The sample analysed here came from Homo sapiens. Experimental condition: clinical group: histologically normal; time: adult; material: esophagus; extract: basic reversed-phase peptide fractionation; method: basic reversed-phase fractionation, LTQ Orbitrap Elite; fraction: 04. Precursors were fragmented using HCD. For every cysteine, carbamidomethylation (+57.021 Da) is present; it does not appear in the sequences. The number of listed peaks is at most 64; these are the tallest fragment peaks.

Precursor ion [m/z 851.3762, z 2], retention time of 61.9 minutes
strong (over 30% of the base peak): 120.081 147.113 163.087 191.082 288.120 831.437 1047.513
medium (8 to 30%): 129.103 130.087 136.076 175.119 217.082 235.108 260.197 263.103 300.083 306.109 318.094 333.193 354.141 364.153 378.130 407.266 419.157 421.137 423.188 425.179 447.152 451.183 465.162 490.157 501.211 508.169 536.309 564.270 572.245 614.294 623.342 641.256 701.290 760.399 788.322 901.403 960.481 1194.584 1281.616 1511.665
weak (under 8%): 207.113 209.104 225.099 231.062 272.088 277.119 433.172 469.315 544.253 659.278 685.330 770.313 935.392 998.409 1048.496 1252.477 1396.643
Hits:
1. (carb)-FDDSFSEAHSEFLK (confident, 99%)
Modifications: carbamylation on the N-terminus | Formula: C76H104N18O27 | Calculated mass: 1700.7318 Da | Precursor mass error: +3.5 ppm | Explained intensity: 73% | Bond coverage: 13 of 13 | Neutral mass: 1700.738 Da
Fragment matches: 120.081 (imm. F) | 163.087 (a1) | 191.082 (b1) | 1047.513 (y9) | 147.113 (y1) | 288.120 (internal SEA) | 831.437 (y7) | 623.342 (y5) | 760.399 (y6) | 260.197 (y2) | 129.103 (y1-H2O) | 130.087 (y1-NH3) | 1194.584 (y10) | 451.183 (internal SFSE) | 306.109 (b2) | 490.157 (b4-H2O) | 960.481 (y8) | 421.137 (b3) | 235.108 (internal SF) | 217.082 (internal SE) | 1511.665 (y13) | 364.153 (internal FSE) | 318.094 (internal DDS) | 300.083 (internal DDS-H2O) | 425.179 (internal SEAH) | 354.141 (internal HSE) | 465.162 (internal DDSF) | 1281.616 (y11) | 501.211 (internal HSEF) | 407.266 (y3) | 508.169 (b4) | 536.309 (y4) | 207.113 (internal SF-CO) | 231.062 (internal DD) | 1396.643 (y12) | 277.119 (internal EF) | 209.104 (internal AH) | 225.099 (internal HS)